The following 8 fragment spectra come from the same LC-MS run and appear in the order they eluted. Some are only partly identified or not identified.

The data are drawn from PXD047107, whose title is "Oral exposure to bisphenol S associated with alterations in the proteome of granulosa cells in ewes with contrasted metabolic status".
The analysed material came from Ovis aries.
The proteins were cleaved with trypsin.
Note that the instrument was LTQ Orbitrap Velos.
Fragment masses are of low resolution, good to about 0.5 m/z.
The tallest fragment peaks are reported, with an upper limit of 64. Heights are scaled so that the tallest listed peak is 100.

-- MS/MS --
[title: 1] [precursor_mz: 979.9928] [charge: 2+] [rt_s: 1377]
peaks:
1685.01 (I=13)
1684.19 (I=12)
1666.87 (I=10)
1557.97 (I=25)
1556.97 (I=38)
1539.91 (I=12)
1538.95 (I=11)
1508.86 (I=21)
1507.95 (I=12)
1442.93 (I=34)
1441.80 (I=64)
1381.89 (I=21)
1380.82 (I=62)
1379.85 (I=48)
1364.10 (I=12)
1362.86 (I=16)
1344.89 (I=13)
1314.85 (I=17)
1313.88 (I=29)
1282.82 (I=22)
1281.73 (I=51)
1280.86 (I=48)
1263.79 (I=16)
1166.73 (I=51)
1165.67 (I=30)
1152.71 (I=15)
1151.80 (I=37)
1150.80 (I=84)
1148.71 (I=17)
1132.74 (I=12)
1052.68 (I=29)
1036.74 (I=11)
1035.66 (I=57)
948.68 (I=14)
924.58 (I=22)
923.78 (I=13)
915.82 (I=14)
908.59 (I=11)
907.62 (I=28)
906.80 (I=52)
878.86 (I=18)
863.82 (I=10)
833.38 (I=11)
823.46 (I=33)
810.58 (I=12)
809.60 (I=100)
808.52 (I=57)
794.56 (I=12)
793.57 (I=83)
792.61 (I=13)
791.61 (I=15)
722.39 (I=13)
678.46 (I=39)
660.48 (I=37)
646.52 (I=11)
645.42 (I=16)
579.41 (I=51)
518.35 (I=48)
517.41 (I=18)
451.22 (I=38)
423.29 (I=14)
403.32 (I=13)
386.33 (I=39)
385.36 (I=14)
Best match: ALEHKVDLEDYKN[Deamidated]QQK
Confidence: 75%
Fragment matches: y6 (809.60), b10 (1150.80), b7 (793.57), b12 (1441.80), y11 (1380.82), b9 (1035.66), b5 (579.41), y9 (1166.73), y10 (1281.73), y4 (518.35), y3-NH3 (386.33), b6 (678.46), b13 (1556.97), b4 (451.22), b6-H2O (660.48), b10 iso1 (1151.80), b12 iso1 (1442.93), y13^2+ (823.46), b11 (1313.88), b13 iso1 (1557.97), y7 (924.58), y10 iso1 (1282.82), y12 (1508.86), y11 iso1 (1381.89), y9-H2O (1148.71), b11 iso1 (1314.85), y11-H2O (1362.86), y10-H2O (1263.79), y6-H2O (791.61), a4 (423.29), y3-H2O (385.36), y3 (403.32), y6 iso1 (810.58), b10-H2O (1132.74), b7 iso1 (794.56), b13-NH3 (1539.91), b13-H2O (1538.95), b9 iso1 (1036.74), y5 (646.52), b14-H2O (1666.87)

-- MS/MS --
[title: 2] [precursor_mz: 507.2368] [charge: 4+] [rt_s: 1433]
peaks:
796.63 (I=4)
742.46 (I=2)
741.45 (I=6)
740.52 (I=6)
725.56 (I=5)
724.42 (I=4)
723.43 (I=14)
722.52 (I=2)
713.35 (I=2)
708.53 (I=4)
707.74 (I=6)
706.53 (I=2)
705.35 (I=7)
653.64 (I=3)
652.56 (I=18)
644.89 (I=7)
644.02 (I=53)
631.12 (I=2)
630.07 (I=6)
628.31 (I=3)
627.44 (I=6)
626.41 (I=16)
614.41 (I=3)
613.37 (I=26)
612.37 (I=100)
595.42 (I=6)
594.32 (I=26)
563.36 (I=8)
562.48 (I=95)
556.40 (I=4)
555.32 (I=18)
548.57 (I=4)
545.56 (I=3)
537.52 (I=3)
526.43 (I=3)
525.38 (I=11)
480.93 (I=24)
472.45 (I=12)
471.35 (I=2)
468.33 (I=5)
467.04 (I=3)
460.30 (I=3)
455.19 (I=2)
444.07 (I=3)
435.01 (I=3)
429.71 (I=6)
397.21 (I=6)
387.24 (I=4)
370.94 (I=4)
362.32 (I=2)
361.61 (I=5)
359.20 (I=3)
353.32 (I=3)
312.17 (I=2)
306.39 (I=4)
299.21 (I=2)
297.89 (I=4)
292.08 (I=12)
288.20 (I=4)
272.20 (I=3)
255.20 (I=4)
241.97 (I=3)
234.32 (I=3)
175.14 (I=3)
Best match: C[Propionamide]HAGHLNGVYYQGGTYSK
Confidence: 70%
Fragment matches: y6 (612.37), b10^2+ (562.48), b11^2+ (644.02), y6-H2O (594.32), y6 iso1 (613.37), b9^2+ (480.93), y5 (555.32), y7-NH3 (723.43), y7 (740.52), y3 (397.21), y7-NH3 iso1 (724.42), y5 iso1 (556.40), y2 (234.32), b2 (312.17)

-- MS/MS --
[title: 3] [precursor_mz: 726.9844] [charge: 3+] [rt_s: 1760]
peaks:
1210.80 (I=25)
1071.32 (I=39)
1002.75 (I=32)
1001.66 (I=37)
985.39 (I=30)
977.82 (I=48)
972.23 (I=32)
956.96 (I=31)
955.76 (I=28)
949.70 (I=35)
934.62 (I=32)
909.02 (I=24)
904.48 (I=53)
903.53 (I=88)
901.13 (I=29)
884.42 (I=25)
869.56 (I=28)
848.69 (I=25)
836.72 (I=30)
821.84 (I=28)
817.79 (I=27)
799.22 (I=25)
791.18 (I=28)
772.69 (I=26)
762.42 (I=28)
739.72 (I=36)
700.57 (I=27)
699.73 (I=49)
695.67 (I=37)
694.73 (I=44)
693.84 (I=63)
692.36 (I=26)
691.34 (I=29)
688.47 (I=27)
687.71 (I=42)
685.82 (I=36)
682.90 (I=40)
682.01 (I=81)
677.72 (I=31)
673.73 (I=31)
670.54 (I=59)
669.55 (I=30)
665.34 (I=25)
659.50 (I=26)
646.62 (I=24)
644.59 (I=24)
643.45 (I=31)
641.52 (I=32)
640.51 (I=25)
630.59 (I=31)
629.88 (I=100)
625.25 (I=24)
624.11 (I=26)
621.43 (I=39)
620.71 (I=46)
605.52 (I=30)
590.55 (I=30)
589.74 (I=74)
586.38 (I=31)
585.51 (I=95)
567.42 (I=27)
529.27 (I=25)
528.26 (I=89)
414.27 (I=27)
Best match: not identified

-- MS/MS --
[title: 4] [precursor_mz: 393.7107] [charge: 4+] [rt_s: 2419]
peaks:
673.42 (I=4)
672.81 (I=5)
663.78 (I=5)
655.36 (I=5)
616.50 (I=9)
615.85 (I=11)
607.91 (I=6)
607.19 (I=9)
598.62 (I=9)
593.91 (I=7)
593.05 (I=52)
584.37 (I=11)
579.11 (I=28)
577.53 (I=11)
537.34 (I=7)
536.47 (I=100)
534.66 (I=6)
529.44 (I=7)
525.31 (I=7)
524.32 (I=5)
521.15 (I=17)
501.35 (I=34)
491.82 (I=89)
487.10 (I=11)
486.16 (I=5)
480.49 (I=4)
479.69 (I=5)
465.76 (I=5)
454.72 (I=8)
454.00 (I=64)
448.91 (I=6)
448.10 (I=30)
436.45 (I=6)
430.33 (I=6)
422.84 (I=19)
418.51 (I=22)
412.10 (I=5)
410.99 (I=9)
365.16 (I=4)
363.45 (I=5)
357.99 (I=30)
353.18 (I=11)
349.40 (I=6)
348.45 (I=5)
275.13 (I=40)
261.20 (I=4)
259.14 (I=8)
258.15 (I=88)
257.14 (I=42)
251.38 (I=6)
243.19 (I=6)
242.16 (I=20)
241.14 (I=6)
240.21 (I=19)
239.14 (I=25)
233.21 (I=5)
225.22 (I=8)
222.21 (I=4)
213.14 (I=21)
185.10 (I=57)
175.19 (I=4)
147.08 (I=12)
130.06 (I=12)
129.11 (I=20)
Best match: VIEQAQHINLLQK with a calcium ion in place of two protons (+37.947 Da) (unlocalised)
Confidence: 90%
Fragment matches: b9^2+ (536.47), y12^3+ (491.82), y2-NH3 (258.15), y11^3+ (454.00), a2 (185.10), b10^2+ (593.05), y2-H2O (257.14), y2 (275.13), y4 (501.35), b5 (579.11), b2 (213.14), y1-H2O (129.11), b7^2+ (422.84), y1 (147.08)

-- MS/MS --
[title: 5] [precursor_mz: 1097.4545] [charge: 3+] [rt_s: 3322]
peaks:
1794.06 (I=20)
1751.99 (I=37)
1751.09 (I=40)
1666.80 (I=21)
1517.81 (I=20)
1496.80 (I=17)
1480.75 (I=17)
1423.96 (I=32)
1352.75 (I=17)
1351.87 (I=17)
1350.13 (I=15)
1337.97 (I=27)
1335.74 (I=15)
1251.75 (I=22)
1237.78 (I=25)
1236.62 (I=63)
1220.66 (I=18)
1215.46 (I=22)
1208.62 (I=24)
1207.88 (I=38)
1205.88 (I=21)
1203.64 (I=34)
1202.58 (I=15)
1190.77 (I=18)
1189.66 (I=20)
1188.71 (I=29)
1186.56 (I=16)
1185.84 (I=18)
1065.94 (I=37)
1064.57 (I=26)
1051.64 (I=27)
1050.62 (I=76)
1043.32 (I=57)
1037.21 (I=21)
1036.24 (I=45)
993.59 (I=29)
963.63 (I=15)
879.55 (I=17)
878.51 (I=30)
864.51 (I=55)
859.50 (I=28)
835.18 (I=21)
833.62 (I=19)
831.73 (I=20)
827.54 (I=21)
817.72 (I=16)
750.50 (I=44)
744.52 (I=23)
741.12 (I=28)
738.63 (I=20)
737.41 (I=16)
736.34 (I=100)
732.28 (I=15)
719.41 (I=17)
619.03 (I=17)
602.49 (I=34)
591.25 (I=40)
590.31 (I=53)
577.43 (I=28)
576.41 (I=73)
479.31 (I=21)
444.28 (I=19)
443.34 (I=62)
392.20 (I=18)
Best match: QQSTC[Propionamide]KETGWPFC[Carbamidomethyl]ADEDWGEKC[Carbamidomethyl]PSGC[Carbamidomethyl]R
Confidence: 70%
Fragment matches: y6 (736.34), y9 (1050.62), y5 (576.41), y10 (1236.62), y7 (864.51), y17^2+ (1036.24), y20^2+ (1207.88), b10-NH3 (1203.64), y23^2+ (1423.96), y8 (993.59), y12^2+ (741.12), y5 iso1 (577.43), b7-NH3 (859.50), y9 iso1 (1051.64), y10 iso1 (1237.78), y14 (1666.80), y4 (479.31), y25^2+ (1517.81), y3 (392.20), b10 (1220.66), y10^2+ (619.03), y12 (1480.75), y6-NH3 (719.41), y6 iso1 (737.41), b10-H2O (1202.58)

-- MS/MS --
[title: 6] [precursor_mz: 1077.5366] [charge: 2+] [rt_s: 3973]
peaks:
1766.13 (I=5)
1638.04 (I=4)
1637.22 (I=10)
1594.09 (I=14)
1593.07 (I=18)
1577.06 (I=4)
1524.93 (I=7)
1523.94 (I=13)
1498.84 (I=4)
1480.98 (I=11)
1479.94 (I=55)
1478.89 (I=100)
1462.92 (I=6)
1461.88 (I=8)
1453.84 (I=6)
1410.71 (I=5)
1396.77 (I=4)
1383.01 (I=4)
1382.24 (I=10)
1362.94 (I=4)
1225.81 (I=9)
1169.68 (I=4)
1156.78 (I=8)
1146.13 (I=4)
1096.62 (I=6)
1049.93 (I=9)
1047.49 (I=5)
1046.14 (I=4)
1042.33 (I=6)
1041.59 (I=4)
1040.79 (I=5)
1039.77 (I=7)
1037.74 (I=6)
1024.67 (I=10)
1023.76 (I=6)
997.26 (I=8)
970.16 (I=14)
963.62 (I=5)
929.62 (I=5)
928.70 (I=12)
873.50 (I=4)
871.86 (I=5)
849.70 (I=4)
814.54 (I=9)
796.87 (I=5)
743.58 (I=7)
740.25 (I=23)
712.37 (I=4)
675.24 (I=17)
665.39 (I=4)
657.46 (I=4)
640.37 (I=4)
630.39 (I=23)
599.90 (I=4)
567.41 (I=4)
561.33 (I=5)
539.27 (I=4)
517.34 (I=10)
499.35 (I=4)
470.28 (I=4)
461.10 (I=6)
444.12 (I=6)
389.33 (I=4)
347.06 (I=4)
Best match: DVSC[Carbamidomethyl]VNPPQVENAIIQNQK isolated at M+1
Confidence: 99%
Fragment matches: y13 (1478.89), y13 iso1 (1479.94), y13^2+ (740.25), y5 (630.39), y14 (1593.07), b6 (675.24), y14 iso1 (1594.09), y17^2+ (970.16), b14 (1523.94), y8 (928.70), y4 (517.34), b15 (1637.22), b11 (1225.81), y7 (814.54), y10 (1156.78), y13-NH3 (1461.88), y6 (743.58), b14 iso1 (1524.93), y9-H2O (1039.77), y13-NH3 iso1 (1462.92), b10 (1096.62), b13 (1410.71), y8 iso1 (929.62), b5 (561.33), y4-H2O (499.35), b6-H2O (657.46), b15 iso1 (1638.04), y3 (389.33)

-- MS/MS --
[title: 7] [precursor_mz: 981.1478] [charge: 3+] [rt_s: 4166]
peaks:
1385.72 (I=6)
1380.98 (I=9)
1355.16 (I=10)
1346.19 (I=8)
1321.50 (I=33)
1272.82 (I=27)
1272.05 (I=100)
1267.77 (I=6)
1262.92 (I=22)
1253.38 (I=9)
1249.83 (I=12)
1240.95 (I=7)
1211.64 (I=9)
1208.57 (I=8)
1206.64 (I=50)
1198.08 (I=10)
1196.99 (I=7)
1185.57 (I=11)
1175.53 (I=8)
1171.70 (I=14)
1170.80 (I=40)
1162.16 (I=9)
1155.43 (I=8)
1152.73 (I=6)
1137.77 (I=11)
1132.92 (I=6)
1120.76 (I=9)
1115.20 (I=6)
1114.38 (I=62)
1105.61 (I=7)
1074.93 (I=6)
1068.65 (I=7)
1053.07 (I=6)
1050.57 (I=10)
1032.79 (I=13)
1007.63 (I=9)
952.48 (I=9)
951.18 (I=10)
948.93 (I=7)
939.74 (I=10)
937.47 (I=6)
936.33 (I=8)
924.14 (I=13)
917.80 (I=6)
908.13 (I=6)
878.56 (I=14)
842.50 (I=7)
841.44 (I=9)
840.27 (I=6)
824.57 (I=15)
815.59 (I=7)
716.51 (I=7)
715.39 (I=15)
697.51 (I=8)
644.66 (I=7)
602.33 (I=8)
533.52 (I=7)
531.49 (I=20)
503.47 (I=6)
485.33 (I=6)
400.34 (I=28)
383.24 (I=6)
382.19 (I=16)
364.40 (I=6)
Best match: GDKVMAIYEGFTVQNEANKYQLSVSK with a sodium ion in place of a proton (+21.982 Da) (unlocalised)
Confidence: 90%
Fragment matches: y22^2+ (1272.05), y19^2+ (1114.38), y20^2+ (1170.80), y23^2+ (1321.50), b4 (400.34), y22-H2O^2+ (1262.92), b5 (531.49), b7 (715.39), y7 (824.57), b8 (878.56), y24^3+ (924.14), y18^2+ (1032.79), y10 (1137.77), b19-H2O^2+ (1050.57), y16^2+ (939.74), b9 (1007.63), b11 (1211.64), y10-NH3 (1120.76), b6 (602.33), y14^2+ (815.59), b7 iso1 (716.51), y5 (533.52)

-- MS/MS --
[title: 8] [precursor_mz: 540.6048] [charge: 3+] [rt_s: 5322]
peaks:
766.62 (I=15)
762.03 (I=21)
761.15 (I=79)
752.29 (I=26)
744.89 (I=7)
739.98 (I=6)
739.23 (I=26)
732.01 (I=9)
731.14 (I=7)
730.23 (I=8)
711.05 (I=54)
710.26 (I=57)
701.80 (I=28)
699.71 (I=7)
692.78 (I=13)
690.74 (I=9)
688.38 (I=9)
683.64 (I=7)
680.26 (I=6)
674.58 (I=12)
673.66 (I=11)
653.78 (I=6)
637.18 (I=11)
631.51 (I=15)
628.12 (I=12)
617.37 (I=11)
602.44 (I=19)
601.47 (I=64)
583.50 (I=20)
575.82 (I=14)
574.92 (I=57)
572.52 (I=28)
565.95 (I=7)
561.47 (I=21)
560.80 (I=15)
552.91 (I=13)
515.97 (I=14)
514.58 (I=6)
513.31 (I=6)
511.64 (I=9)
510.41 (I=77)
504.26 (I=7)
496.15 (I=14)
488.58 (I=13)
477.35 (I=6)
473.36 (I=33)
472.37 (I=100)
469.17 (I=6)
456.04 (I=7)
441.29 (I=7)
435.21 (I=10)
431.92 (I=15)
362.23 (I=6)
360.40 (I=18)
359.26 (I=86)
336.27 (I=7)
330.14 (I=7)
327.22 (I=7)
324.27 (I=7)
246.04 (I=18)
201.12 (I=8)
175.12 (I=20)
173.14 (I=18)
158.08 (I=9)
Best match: no peptide assigned